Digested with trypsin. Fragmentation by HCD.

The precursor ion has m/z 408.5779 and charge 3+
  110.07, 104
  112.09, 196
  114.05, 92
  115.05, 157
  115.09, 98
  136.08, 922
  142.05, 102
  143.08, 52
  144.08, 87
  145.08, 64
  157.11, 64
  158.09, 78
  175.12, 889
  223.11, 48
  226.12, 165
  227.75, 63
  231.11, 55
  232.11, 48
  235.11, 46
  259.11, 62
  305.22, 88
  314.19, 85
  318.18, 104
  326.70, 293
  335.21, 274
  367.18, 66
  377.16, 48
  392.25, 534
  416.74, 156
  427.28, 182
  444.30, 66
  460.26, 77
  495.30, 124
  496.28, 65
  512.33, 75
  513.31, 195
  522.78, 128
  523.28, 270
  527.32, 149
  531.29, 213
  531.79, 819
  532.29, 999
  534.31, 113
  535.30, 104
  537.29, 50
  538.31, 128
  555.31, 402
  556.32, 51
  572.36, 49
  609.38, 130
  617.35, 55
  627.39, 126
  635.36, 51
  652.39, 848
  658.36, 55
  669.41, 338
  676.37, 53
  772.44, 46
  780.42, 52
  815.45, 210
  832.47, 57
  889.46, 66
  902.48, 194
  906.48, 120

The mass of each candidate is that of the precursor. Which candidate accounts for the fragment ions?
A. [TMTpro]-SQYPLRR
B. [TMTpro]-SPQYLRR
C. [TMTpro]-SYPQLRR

C. b and y ions matched in the spectrum: 6 for A, 7 for B and 10 for C.

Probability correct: 98%
Assignments: 112.09 (imm R-NH3), 136.08 (imm Y), 157.11 (y1-H2O), 158.09 (y1-NH3), 175.12 (y1), 226.12 (internal-PQ), 314.19 (y2-NH3), 326.70 (y5-NH3 2+), 335.21 (y5 2+), 392.25 (b1), 416.74 (y6 2+), 427.28 (y3-NH3), 444.30 (y3), 495.30 (internal-PQLR), 527.32 (a2), 537.29 (b2-H2O), 555.31 (b2), 572.36 (y4), 652.39 (y5-NH3), 669.41 (y5), 780.42 (b4), 815.45 (y6-NH3), 832.47 (y6)